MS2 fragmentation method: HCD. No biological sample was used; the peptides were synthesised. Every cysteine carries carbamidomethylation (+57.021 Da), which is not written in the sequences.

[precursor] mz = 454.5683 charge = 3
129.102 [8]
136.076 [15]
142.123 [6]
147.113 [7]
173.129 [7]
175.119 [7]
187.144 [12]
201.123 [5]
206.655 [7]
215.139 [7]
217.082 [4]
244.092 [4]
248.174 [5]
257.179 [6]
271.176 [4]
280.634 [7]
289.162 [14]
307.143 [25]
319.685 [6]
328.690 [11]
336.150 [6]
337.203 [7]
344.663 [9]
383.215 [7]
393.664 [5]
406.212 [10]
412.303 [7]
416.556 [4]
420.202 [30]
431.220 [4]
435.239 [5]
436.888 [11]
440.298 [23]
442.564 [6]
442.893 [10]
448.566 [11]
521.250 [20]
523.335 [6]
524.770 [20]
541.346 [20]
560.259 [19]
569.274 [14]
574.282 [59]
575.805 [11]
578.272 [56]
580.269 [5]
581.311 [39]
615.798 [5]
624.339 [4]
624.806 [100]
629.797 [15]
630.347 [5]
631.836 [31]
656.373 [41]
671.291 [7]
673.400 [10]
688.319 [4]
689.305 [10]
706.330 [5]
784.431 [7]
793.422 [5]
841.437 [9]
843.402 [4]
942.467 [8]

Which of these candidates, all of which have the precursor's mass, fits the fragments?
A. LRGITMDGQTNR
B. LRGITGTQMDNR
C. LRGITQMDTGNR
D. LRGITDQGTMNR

D, LRGITDQGTMNR.

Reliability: confident
Ions assigned: y1 (175.119) | y2 (289.162) | y3 (420.202) | y4 (521.250) | y5 (578.272) | y6 (706.330) | y11^2 (624.806) | b4 (440.298) | b5 (541.346) | b5^2 (271.176) | b6 (656.373) | b6^2 (328.690) | b7 (784.431) | y5-H2O (560.259) | y5-H2O^2 (280.634) | y6-H2O (688.319) | y6-NH3 (689.305) | y6-H2O^2 (344.663) | y11-H2O^2 (615.798) | b5-H2O (523.335) | b6-H2O^2 (319.685) | a4 (412.303) | precursor-H2O^3 (448.566) | internal-IT-CO (187.144) | internal-IT (215.139) | internal-TD (217.082) | internal-DQ (244.092)